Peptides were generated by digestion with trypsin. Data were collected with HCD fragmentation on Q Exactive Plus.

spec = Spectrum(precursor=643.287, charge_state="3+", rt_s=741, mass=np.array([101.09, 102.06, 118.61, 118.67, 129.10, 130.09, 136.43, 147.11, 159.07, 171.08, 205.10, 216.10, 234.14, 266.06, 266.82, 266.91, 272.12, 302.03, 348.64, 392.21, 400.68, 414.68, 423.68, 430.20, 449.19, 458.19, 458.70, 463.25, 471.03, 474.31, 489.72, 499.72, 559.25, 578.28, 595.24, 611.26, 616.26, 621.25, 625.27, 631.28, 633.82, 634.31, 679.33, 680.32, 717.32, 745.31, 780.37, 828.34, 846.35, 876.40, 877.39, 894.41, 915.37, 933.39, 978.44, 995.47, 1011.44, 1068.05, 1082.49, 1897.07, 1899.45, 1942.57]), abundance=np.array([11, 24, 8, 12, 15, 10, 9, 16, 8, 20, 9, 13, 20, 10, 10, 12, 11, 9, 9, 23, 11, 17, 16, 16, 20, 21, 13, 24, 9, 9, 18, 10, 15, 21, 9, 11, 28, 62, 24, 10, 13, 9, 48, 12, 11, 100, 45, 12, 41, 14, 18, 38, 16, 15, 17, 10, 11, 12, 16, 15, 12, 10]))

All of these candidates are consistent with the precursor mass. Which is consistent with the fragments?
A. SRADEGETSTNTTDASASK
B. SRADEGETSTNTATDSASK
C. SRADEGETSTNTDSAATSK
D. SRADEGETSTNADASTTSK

A, that is, SRADEGETSTNTTDASASK. How many b and y ions does each candidate match? 18 for A, 16 for B, 15 for C and 13 for D.

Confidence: 99%
What each peak is:
102.06 → immonium E
129.10 → y1-H2O
130.09 → y1-NH3
147.11 → y1
159.07 → internal-AS
216.10 → internal-TN
234.14 → y2
392.21 → y4
414.68 → b8-H2O^2
423.68 → b8^2
430.20 → b4
458.19 → b9-H2O^2
463.25 → y5
489.72 → y10-NH3^2
559.25 → b5
578.28 → y6
616.26 → b6
625.27 → b12^2
679.33 → y7
745.31 → b7
780.37 → y8
828.34 → b8-H2O
846.35 → b8
876.40 → y9-H2O
877.39 → y9-NH3
894.41 → y9
915.37 → b9-H2O
933.39 → b9
978.44 → y10-NH3
995.47 → y10
1082.49 → y11